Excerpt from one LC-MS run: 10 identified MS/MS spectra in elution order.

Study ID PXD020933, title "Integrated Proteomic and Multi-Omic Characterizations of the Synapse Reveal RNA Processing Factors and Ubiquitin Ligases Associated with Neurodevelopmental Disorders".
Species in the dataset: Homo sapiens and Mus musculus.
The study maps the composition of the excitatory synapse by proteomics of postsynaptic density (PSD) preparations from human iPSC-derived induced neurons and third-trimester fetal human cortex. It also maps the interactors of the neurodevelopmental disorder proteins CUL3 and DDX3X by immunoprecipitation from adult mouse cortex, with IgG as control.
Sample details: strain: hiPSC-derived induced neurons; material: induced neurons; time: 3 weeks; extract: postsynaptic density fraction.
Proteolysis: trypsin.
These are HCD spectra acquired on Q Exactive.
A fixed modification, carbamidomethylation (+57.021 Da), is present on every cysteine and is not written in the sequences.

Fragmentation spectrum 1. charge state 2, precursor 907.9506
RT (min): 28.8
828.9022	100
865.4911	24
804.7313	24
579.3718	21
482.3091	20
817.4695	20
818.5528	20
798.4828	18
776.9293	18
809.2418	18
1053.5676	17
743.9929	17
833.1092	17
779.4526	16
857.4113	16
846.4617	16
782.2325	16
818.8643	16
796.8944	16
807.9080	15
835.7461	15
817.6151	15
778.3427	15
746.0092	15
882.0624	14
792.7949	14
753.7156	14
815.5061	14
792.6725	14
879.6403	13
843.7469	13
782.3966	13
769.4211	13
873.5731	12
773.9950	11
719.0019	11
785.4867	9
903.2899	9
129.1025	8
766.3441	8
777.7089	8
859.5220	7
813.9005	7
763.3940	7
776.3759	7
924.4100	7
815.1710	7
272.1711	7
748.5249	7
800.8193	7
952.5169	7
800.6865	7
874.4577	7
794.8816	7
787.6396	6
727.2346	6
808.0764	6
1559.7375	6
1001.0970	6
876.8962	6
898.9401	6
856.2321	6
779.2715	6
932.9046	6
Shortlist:
- TPSSSSSQTSPASQPLPR (90%)
Modified residues: none | Explained intensity: 11% | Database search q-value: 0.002 | Neutral mass: 1813.887 Da
Annotation: {"272.1711": "y2", "482.3091": "y4", "857.4113": "y17++", "865.4911": "y8", "898.9401": "prec-H2O++", "952.5169": "y9", "1053.5676": "y10"}

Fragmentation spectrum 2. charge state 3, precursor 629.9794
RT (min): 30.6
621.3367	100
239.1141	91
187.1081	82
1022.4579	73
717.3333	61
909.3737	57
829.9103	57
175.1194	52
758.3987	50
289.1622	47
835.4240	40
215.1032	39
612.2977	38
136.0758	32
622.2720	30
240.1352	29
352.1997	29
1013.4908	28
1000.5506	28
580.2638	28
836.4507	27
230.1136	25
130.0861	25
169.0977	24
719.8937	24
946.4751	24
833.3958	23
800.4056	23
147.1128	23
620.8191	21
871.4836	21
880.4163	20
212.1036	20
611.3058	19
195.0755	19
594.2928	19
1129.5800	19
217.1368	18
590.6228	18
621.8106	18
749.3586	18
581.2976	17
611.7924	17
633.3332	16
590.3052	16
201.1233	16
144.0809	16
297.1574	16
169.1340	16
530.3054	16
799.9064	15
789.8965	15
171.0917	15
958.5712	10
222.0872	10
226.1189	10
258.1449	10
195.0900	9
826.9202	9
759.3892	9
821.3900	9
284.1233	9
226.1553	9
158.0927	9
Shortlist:
- TQDDDTVNKLHPVYSR (90%)
Modified residues: none | Explained intensity: 22% | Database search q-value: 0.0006 | Neutral mass: 1886.916 Da
Annotation: {"136.0758": "imm. Y", "158.0927": "y1-NH3", "175.1194": "y1", "212.1036": "b2-H2O", "230.1136": "b2", "621.3367": "y5", "758.3987": "y6", "821.3900": "y14-NH3++", "829.9103": "y14++", "871.4836": "y7"}

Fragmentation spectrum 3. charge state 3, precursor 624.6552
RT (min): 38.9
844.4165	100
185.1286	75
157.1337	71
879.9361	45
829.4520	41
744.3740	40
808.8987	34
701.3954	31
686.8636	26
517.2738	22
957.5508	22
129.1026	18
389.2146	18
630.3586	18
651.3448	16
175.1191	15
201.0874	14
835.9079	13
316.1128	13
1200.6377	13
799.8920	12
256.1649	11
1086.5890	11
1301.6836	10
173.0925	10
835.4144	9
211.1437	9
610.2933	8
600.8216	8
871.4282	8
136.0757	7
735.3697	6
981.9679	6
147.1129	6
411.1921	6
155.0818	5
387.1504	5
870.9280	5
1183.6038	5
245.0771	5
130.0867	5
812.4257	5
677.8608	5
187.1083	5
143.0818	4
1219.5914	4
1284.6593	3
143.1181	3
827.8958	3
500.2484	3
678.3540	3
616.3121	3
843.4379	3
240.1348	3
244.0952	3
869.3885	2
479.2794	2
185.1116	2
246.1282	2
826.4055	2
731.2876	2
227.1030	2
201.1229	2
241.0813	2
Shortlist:
- LAAERGGRDLDDLDVEK (90%)
Modified residues: none | Explained intensity: 56% | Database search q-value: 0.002 | Neutral mass: 1870.944 Da
Annotation: {"129.1026": "y1-H2O", "130.0867": "y1-NH3", "143.0818": "int. AA", "147.1129": "y1", "157.1337": "a2", "173.0925": "int. AE-CO", "185.1286": "b2", "201.0874": "int. AE", "256.1649": "b3", "500.2484": "int. RDLD", "735.3697": "y13-H2O++", "744.3740": "y13++", "799.8920": "y14-H2O++", "808.8987": "y14++", "835.4144": "y15-H2O++", "835.9079": "y15-NH3++", "844.4165": "y15++", "870.9280": "y16-H2O++", "871.4282": "y16-NH3++", "879.9361": "y16++"}

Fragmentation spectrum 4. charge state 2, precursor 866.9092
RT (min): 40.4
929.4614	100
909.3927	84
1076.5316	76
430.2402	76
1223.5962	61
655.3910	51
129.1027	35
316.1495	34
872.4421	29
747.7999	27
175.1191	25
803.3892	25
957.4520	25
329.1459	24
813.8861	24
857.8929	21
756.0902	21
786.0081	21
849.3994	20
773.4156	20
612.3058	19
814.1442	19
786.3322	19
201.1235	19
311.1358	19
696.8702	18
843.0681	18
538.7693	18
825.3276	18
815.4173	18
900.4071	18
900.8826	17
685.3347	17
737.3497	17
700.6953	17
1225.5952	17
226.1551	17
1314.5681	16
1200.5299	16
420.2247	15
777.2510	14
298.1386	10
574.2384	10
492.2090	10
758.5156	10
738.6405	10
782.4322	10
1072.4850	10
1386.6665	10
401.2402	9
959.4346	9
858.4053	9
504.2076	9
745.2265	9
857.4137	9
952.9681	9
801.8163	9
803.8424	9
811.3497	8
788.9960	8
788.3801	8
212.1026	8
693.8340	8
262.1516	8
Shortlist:
- TGTSYFFGGCPKPASR (99%)
Modified residues: only the fixed ones | Explained intensity: 44% | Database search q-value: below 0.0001 | Neutral mass: 1731.804 Da
Annotation: {"175.1191": "y1", "226.1551": "int. PK", "262.1516": "y2", "329.1459": "b4-H2O", "430.2402": "y4", "492.2090": "b5-H2O", "538.7693": "y10++", "612.3058": "y11++", "655.3910": "y6", "693.8340": "y12++", "737.3497": "y13++", "815.4173": "y7", "857.8929": "prec-H2O++", "858.4053": "prec-NH3++", "872.4421": "y8", "929.4614": "y9", "1076.5316": "y10", "1223.5962": "y11", "1386.6665": "y12"}

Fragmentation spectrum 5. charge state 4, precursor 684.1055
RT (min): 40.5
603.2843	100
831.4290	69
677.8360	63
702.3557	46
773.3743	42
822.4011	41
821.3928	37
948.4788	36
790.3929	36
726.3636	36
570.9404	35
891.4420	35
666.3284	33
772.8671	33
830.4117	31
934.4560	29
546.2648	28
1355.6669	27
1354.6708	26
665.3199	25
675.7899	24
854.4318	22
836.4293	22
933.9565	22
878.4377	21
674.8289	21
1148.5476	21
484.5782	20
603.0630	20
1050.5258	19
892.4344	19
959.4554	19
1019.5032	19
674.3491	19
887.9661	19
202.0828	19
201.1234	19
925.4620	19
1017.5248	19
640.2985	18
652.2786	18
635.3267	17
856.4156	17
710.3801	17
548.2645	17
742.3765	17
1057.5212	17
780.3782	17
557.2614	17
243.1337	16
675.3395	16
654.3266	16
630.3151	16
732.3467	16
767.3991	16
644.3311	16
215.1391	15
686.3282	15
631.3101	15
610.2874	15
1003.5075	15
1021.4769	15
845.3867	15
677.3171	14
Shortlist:
- VHYARPSHPPPDPPILEGAVGGNEAR (90%)
Modified residues: none | Explained intensity: 35% | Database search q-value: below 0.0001 | Neutral mass: 2732.393 Da
Annotation: {"484.5782": "b13+++", "546.2648": "y5", "603.2843": "y6", "635.3267": "b17+++", "677.8360": "b12++", "702.3557": "y7", "726.3636": "b13++", "830.4117": "y9", "831.4290": "b15++", "836.4293": "y17-NH3++", "887.9661": "b16++", "948.4788": "b8", "959.4554": "y10", "1354.6708": "b12", "1355.6669": "b12 isotope"}

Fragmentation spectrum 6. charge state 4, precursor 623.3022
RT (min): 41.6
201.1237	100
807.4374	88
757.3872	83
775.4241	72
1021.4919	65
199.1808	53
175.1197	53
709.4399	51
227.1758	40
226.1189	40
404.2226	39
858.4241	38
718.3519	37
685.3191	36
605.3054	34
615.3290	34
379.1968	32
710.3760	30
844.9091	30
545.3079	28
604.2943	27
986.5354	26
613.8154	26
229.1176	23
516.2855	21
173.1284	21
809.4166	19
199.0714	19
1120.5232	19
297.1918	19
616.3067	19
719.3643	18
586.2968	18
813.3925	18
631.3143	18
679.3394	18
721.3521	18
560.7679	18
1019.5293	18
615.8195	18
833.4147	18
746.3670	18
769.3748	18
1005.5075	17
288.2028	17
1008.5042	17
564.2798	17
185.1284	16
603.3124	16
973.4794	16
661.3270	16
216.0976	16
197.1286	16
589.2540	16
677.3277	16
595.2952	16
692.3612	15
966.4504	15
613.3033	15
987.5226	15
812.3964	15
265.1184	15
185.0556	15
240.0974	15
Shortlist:
- GPAVEGGHVNMAFSQSNPPSELHK (90%)
Modified residues: none | Explained intensity: 17% | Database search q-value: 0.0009 | Neutral mass: 2489.180 Da
Annotation: {"226.1189": "b3", "404.2226": "y7++", "560.7679": "b12++", "677.3277": "y12-NH3++", "692.3612": "y6-H2O", "710.3760": "y6", "721.3521": "y13++", "807.4374": "y7", "1008.5042": "y9", "1120.5232": "b12"}

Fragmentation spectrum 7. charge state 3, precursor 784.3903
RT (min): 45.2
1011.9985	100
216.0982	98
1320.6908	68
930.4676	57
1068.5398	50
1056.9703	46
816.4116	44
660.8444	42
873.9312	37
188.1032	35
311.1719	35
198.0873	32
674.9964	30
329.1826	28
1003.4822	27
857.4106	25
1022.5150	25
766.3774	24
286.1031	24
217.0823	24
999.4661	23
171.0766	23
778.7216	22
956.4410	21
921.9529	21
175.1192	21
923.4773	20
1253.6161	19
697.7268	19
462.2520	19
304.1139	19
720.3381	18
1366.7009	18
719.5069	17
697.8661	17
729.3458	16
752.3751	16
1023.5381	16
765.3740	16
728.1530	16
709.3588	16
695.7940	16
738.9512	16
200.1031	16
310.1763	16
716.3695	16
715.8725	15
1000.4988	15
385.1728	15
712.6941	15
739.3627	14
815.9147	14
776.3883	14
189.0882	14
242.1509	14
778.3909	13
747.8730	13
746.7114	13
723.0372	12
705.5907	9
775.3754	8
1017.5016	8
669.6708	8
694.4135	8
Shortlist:
- NTIYLDHQLSQDEGRGTLYK (99%)
Modified residues: none | Explained intensity: 49% | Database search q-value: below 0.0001 | Neutral mass: 2350.149 Da
Annotation: {"188.1032": "a2", "198.0873": "b2-H2O", "216.0982": "b2", "242.1509": "int. QL", "310.1763": "y2", "311.1719": "b3-H2O", "329.1826": "b3", "462.2520": "y8++", "712.6941": "y18+++", "739.3627": "y13-NH3++", "778.3909": "prec-H2O+++", "778.7216": "prec-NH3+++", "816.4116": "y14++", "857.4106": "b7", "873.9312": "y15++", "921.9529": "y16-NH3++", "930.4676": "y16++", "956.4410": "b17-NH3++", "1003.4822": "y17-NH3++", "1011.9985": "y17++", "1068.5398": "y18++", "1253.6161": "y11", "1366.7009": "y12"}

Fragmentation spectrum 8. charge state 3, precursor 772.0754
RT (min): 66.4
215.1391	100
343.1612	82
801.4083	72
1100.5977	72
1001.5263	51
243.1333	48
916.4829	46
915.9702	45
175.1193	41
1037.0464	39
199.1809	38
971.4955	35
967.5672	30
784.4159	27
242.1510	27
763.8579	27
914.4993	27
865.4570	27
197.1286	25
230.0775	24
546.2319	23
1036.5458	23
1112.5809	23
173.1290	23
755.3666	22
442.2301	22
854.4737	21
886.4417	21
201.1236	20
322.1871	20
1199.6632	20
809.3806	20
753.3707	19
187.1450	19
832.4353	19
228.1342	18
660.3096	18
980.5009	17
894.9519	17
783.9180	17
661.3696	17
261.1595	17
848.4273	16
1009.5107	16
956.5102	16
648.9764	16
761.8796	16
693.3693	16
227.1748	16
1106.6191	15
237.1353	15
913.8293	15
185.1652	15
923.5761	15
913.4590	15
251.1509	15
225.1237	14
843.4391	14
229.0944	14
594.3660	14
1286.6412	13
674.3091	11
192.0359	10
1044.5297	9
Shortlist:
- EILQTYGYEHILTLHNLEK (90%)
Modified residues: none | Explained intensity: 26% | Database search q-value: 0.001 | Neutral mass: 2313.204 Da
Annotation: {"215.1391": "a2", "225.1237": "b2-H2O", "243.1333": "b2", "783.9180": "y13++", "784.4159": "y13++ isotope", "854.4737": "y7", "865.4570": "y14++", "915.9702": "y15++", "967.5672": "y8", "971.4955": "y16-NH3++", "1036.5458": "y17++", "1037.0464": "y17++ isotope"}

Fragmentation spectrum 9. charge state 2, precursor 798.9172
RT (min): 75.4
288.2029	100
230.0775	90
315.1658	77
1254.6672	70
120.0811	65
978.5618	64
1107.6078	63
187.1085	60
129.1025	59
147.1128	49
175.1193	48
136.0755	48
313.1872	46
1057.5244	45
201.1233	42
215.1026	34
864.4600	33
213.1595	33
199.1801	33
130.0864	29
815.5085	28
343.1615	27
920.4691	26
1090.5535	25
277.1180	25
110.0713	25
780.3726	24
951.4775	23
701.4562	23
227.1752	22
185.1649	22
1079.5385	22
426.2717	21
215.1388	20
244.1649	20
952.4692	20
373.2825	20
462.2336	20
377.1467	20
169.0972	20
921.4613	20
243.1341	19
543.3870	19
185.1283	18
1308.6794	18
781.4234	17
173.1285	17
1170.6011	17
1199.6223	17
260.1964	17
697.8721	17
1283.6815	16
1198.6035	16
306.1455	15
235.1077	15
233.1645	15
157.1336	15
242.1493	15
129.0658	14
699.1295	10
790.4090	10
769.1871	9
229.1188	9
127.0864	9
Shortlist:
- GGDIFEYNSAGLLIK (99%)
Modified residues: none | Explained intensity: 39% | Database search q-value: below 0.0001 | Neutral mass: 1595.820 Da
Annotation: {"120.0811": "imm. F", "129.1025": "y1-H2O", "130.0864": "y1-NH3", "136.0755": "imm. Y", "147.1128": "y1", "230.0775": "b3", "242.1493": "int. AGL", "260.1964": "y2", "315.1658": "a4", "343.1615": "b4", "373.2825": "y3", "543.3870": "y5", "701.4562": "y7", "790.4090": "prec-NH3++", "978.5618": "y9", "1107.6078": "y10", "1254.6672": "y11"}

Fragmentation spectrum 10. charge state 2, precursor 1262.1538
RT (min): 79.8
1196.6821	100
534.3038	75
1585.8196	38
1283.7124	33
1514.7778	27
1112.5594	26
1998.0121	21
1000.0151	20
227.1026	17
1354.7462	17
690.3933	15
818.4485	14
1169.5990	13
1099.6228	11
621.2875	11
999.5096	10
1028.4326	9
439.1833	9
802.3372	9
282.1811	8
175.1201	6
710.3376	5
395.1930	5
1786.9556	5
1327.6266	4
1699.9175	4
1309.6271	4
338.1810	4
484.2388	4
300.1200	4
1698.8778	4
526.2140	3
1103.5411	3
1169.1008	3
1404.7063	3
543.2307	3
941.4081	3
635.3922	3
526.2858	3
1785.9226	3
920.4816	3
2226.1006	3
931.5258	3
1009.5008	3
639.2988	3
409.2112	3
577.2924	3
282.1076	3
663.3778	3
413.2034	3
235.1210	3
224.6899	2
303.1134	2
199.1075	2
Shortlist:
- VSLPEPDSIACASPPALQGVPVYR (99%)
Modified residues: only the fixed ones | Explained intensity: 85% | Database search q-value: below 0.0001 | Neutral mass: 2522.293 Da
Annotation: {"175.1201": "y1", "199.1075": "int. PE-CO", "227.1026": "int. PE", "282.1076": "int. PDS-H2O", "282.1811": "b3-H2O", "300.1200": "int. PDS", "303.1134": "int. ACA", "338.1810": "y2", "413.2034": "int. PDSI", "439.1833": "int. PEPD", "484.2388": "int. PDSIA", "526.2140": "int. PEPDS", "526.2858": "b5", "534.3038": "y4", "639.2988": "int. PEPDSI", "690.3933": "y6", "818.4485": "y7", "920.4816": "b9-H2O", "931.5258": "y8", "999.5096": "y19++", "1000.0151": "y19++ isotope", "1099.6228": "y10", "1103.5411": "y21-H2O++", "1112.5594": "y21++", "1169.1008": "y22++", "1196.6821": "y11", "1283.7124": "y12", "1309.6271": "b13-H2O", "1327.6266": "b13", "1354.7462": "y13", "1514.7778": "y14", "1585.8196": "y15", "1698.8778": "y16", "1785.9226": "y17", "1998.0121": "y19"}